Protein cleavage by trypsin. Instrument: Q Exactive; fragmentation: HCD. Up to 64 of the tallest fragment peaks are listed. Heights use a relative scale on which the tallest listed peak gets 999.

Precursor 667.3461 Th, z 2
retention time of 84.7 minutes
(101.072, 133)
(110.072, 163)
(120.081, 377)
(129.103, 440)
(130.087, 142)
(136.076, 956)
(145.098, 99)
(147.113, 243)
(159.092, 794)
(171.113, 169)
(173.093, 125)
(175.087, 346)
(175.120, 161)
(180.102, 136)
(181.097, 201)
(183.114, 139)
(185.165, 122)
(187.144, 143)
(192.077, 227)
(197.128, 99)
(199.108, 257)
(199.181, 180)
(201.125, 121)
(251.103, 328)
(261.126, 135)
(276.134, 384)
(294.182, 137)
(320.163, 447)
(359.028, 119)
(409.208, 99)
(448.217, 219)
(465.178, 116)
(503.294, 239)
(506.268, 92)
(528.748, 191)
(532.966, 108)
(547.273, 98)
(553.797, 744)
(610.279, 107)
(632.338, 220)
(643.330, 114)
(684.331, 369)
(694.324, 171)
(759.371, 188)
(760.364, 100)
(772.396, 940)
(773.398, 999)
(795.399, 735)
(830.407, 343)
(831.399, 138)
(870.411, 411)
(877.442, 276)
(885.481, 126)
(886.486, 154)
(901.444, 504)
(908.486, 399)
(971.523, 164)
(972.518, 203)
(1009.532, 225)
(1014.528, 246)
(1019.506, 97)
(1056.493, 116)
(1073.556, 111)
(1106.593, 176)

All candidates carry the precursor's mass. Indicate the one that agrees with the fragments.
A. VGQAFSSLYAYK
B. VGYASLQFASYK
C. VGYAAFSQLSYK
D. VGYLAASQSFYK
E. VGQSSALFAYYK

Option D: VGYLAASQSFYK. The b and y ions that match come to 1 for A, 3 for B, 3 for C, 7 for D and 2 for E.

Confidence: 0.98
Ions assigned: 147.113 = y1; 759.371 = y6; 830.407 = y7; 901.444 = y8; 1014.528 = y9; 320.163 = b3; 877.442 = b9; 130.087 = y1-17; 772.396 = b8-18; 129.103 = a2; 101.072 = imm Q; 120.081 = imm F; 136.076 = imm Y